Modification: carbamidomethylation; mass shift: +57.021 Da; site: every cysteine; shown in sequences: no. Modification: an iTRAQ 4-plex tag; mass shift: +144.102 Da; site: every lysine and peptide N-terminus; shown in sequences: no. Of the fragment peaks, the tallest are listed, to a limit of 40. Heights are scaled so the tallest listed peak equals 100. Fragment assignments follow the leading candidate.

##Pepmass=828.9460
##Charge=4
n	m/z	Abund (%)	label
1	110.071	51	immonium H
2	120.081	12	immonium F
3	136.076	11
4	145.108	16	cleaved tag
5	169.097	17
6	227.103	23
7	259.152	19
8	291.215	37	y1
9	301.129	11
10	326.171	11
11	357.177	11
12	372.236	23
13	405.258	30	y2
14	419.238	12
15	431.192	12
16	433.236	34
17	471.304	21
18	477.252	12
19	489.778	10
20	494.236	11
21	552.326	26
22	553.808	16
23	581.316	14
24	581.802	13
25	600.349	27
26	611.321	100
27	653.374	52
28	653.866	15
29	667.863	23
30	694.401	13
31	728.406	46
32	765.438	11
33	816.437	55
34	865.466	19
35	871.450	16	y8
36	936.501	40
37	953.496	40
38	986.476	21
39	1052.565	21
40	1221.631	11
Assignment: HIAQLAGNSDLILPVPAFNVINGGSHAGNK (60%); else LALHDSDRQATTTQLQNQVENLKEK (10%)
More than one sequence is compatible with the scan.

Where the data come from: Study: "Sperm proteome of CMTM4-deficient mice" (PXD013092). Species: Mus musculus. Recorded for this sample: material: sperm; itraq mix: Cmtm4 knockout and wild type. Digestion enzyme: trypsin. For these measurements the instrument was Q Exactive.